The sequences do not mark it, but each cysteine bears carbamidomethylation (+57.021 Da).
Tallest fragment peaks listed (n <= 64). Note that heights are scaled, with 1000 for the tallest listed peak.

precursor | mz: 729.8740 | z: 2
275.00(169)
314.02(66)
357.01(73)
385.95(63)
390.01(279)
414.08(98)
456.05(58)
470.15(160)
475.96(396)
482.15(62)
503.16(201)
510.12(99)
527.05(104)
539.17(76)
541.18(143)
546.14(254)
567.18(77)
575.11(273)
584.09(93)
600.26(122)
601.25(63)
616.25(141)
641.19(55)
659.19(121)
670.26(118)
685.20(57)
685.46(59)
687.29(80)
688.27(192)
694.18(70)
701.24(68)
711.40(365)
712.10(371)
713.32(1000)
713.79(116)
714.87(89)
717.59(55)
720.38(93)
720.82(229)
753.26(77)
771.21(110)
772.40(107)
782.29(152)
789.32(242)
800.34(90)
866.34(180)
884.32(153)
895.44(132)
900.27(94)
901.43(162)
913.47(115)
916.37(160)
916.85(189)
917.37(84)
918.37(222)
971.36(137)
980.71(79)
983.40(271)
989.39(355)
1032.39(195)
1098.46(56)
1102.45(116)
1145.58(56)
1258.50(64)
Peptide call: DVAALAETIVDADR
Est. probability: 99%
Formula: C61H103N17O24
Matched intensity: 36%
Cleavages seen: 8 of 13
Neutral mass: 1457.733 Da
Interpreted peaks: 357.01 is b4, 470.15 is b5, 475.96 is y4, 541.18 is b6, 575.11 is y5, 670.26 is b7, 688.27 is y6, 720.82 is prec-H2O(2+), 753.26 is b8-H2O, 771.21 is b8, 789.32 is y7, 866.34 is b9-H2O, 884.32 is b9, 918.37 is y8, 971.36 is y9-H2O, 983.40 is b10, 989.39 is y9, 1098.46 is b11, 1102.45 is y10

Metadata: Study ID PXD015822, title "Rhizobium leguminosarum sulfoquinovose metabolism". Source species: Rhizobium cf. leguminosarum. Conditions of this sample: material: whole cell lysate; treatment: sulfoquinovose. Protease for the digest: trypsin. Tandem mass spectra were obtained on LTQ Orbitrap Elite by means of CID fragmentation. Fragment tolerance: 0.5 m/z.